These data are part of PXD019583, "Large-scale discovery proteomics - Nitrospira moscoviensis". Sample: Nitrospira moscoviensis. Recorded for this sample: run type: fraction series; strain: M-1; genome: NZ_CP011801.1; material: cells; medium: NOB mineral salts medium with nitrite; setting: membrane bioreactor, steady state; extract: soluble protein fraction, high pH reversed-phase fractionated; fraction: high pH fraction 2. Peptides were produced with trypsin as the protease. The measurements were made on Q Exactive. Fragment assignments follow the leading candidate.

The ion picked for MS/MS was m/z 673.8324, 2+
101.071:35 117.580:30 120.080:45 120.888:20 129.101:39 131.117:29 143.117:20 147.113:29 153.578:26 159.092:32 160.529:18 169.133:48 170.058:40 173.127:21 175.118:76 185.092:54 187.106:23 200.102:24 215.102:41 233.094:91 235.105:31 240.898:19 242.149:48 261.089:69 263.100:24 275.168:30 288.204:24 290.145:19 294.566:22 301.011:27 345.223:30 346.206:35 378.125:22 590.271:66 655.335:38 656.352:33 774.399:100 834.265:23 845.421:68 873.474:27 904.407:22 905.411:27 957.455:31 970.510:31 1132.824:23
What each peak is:
774.399	y7
233.094	a2
261.089	b2
845.421	y8
590.271	y5
129.101	y1-H2O
101.071	imm(Q)
346.206	y3
275.168	y2
147.113	y1
Top candidate: EMLQAAIDEAQK
Certainty: confident, 99%
Modified residues: none
Precursor error: -3.4 ppm
Bonds covered: 7 of 11
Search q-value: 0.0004
Source protein: Argininosuccinate synthase (argG, A0A0K2G8A9)
Protein positions: 326-337
Taxon: Nitrospira moscoviensis
Neutral mass: 1345.650 Da